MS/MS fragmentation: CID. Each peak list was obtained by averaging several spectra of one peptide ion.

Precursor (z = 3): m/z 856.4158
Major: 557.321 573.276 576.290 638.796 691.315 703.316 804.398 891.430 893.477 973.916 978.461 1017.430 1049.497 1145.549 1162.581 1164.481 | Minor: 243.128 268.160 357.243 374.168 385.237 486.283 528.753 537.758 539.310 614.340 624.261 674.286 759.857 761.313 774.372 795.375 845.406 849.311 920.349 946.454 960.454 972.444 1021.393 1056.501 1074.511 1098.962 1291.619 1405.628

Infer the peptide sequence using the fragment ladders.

With a charge of 3+, the precursor at m/z 856.4158 amounts to 2566.226 Da as a neutral molecule.

y series, C-terminal end first, starting from the mass of water plus a proton (19.018):
y(n) 576.290: +557.272 = a gap of unknown composition
y(n) 691.315: +115.025 = D
y(n) 804.398: +113.083 = L/I
y(n) 891.430: +87.032 = S
y(n) 978.461: +87.031 = S
y(n) 1049.497: +71.036 = A
y(n) 1162.581: +113.084 = L/I
y(n) 1291.619: +129.038 = E
From the last y ion to the intact peptide (MH+): 1275.61 = a gap of unknown composition

Here is the b series, read from the N-terminus and starting from a proton (1.007):
b(n) 385.237: +384.230 = a gap of unknown composition
b(n) 486.283: +101.046 = T
b(n) 557.321: +71.038 = A
b(n) 614.340: +57.019 = G
b(n) 774.372: +160.032 = a gap consistent with C + G
b(n) 845.406: +71.034 = A
b(n) 946.454: +101.048 = T
b(n) 1074.511: +128.057 = Q
b(n) 1145.549: +71.038 = A
b(n) 1405.628: +260.079 = a gap consistent with E + M

Given the precursor mass, the b ion at 1145.549 and the y ion at 1291.619 break bonds that are 131.07 apart: M

What the steps support is [384.230 Da]TAG[160.032 Da]ATQAMELASSLD[557.272 Da]; they leave the rest open. Any L could be I.

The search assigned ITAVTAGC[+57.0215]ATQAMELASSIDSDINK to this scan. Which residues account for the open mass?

The gap of 384.230 is ITAV, calculated 384.237.
The gap of 160.032 is C[+57.0215], calculated 160.031.
The gap of 557.272 is SDINK, calculated 557.281.
Calculated mass 2566.225 Da; observed 2566.226 Da.

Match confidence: 0.99
Fragment matches:
243.128 internal EL
268.160 b3-H2O
357.243 a4
374.168 internal MEL
385.237 b4
486.283 b5
539.310 b6-H2O
557.321 b6
573.276 y11-NH3^2
576.290 y5
614.340 b7
674.286 y6-NH3
691.315 y6
703.316 y13-NH3^2
774.372 b8
804.398 y7
845.406 b9
891.430 y8
946.454 b10
960.454 y9-H2O
978.461 y9
1049.497 y10
1056.501 b11-H2O
1074.511 b11
1145.549 b12
1162.581 y11
1291.619 y12
1405.628 b14